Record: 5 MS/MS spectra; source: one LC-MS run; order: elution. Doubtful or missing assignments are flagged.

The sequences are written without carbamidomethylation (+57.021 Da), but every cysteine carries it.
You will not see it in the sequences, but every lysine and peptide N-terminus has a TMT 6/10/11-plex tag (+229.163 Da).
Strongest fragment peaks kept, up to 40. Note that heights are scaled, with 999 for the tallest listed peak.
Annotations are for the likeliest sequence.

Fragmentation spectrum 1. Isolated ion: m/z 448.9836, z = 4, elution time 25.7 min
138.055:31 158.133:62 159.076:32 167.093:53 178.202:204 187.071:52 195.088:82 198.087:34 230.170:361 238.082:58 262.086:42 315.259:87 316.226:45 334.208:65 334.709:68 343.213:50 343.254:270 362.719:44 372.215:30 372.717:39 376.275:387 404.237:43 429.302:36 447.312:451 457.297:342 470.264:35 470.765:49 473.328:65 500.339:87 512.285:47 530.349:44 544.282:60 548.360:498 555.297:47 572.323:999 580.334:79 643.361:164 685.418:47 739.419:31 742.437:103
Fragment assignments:
mz,ion
572.323,b3+
548.360,y3+
447.312,y2+
376.275,y1+
230.170,cleaved tag
457.297,b2+
343.254,b1+
643.361,b4+
742.437,y5+
315.259,a1+
195.088,int(GH)
334.208,y4-H2O++
167.093,int(GH-CO)
187.071,int(DA)
343.213,y4++
555.297,b3-NH3+
685.418,y4+
530.349,y3-H2O+
362.719,y5-H2O++
262.086,int(M[Oxidation]N)
429.302,a2+
159.076,int(DA-CO)
Hits:
1. INDAM[Oxidation]NM[Oxidation]GHTAK (confidence 99%)
Error: +2.2 ppm; Explained intensity: 80%; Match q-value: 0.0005

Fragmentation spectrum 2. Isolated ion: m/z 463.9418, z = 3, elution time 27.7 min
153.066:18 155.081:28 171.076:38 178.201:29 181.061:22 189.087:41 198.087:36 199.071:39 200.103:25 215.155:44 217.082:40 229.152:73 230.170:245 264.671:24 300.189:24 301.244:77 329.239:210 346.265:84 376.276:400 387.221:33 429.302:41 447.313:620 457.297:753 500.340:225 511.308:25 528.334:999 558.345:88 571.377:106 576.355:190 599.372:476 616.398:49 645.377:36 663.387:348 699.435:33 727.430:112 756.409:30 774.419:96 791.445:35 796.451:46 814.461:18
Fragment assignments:
mz,ion
528.334,b3+
457.297,b2+
447.313,y2+
599.372,b4+
376.276,y1+
663.387,y4+
230.170,cleaved tag
500.340,a3+
329.239,b1+
576.355,y3+
727.430,b5+
571.377,a4+
774.419,y5-NH3+
558.345,y3-H2O+
301.244,a1+
796.451,b6-H2O+
189.087,int(SE-CO)
429.302,a2+
217.082,int(SE)
199.071,int(SE-H2O)
645.377,y4-H2O+
791.445,y5+
699.435,a5+
387.221,y5-H2O++
200.103,int(QA)
511.308,b3-NH3+
814.461,b6+
Hits:
1. VQAAQSEAK (confidence 99%)
Error: +0.5 ppm; Explained intensity: 91%; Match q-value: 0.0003

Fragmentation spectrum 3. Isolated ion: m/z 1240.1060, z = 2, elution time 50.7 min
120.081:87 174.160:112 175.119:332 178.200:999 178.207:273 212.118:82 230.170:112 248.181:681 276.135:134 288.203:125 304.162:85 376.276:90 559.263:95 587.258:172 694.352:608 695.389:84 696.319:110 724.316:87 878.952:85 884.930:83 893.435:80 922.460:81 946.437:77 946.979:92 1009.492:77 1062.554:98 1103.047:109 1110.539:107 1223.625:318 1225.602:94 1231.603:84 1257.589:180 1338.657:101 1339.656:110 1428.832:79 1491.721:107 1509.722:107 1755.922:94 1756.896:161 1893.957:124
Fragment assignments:
mz,ion
694.352,y5+
175.119,y1+
1223.625,y10+
230.170,cleaved tag
1339.656,y11+ isotope
1110.539,y9+
1509.722,y13-NH3+
1338.657,y11+
120.081,immonium F
304.162,y2+
1231.603,parent-NH3++
884.930,b14-NH3++
922.460,y7+
893.435,b14++
1009.492,y8+
Hits:
1. FQSSHHSTDITSLDQYVER (confidence 90%)
Error: -0.2 ppm; Explained intensity: 35%; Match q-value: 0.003

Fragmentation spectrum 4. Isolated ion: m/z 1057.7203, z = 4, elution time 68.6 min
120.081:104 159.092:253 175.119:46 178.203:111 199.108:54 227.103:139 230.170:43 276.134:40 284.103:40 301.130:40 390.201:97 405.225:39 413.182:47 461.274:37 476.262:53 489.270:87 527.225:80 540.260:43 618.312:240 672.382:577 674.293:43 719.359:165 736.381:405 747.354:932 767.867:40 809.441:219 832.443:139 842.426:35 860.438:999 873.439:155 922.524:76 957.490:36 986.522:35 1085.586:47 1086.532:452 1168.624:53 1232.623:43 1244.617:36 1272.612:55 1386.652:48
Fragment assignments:
mz,ion
860.438,b5+
747.354,b4+
672.382,y6-CH4SO+
1086.532,b7+
736.381,y6+
159.092,immonium W
618.312,b3+
809.441,y7-CH4SO+
719.359,y6-NH3+
873.439,y7+
227.103,int(PE)
832.443,a5+
120.081,immonium F
390.201,b1+
489.270,b2+
527.225,int(PEWN)
922.524,y8-CH4SO+
1272.612,b8+
199.108,int(PE-CO)
476.262,y4-CH4SO+
1386.652,b9+
413.182,int(PEW)
1085.586,y9-CH4SO+
175.119,y1+
1232.623,y10-CH4SO+
230.170,cleaved tag
674.293,int(PEWNF)
540.260,y4+
276.134,int(FQ)
301.130,int(WN)
405.225,y3-CH4SO+
461.274,a2+
1244.617,a8+
957.490,b6+
842.426,b5-H2O+
986.522,y8+
Hits:
1. CVEELPEWNFDGSSTFQSEGSNSDM[Oxidation]YLHPVAM[Oxidation]FR (confidence 90%)
Error: +0.5 ppm; Explained intensity: 96%; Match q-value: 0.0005

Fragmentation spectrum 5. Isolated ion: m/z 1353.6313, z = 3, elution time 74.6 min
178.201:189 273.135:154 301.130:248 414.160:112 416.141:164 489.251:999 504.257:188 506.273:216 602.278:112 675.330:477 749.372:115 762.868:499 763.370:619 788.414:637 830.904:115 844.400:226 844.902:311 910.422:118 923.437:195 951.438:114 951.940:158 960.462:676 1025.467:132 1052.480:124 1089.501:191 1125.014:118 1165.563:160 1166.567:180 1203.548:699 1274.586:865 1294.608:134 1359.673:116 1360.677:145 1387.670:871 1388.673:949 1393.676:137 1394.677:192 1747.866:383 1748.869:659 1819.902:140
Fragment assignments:
mz,ion
489.251,b3+
1388.673,b11+ isotope
1387.670,b11+
1274.586,b10+
1203.548,b9+
960.462,b7+
1748.869,y16-CH4SO+ isotope
788.414,b5+
763.370,b12++ isotope
762.868,b12++
675.330,b4+
1747.866,y16-CH4SO+
844.902,b13++ isotope
301.130,int(HY)
844.400,b13++
506.273,y4+
923.437,y8-CH4SO+
1394.677,y12-CH4SO+ isotope
1166.567,y10-CH4SO+ isotope
416.141,int(GDQD)
1165.563,y10-CH4SO+
951.940,b15-H2O++ isotope
273.135,int(HY-CO)
1360.677,a11+ isotope
1393.676,y12-CH4SO+
1294.608,y11-CH4SO+
1052.480,y9-CH4SO+
1359.673,a11+
951.438,b15-H2O++
Hits:
1. GSDWLGDQDAIHYMTEQAPASVVELENYGM[Oxidation]PFSR (confidence 55%)
2. GSDWLGDQDAIHYM[Oxidation]TEQAPASVVELENYGMPFSR (confidence 35%)

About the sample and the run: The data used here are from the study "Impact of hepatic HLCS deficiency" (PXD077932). Species of origin: Mus musculus. enzyme=trypsin. Acquisition: HCD on Orbitrap Fusion Lumos.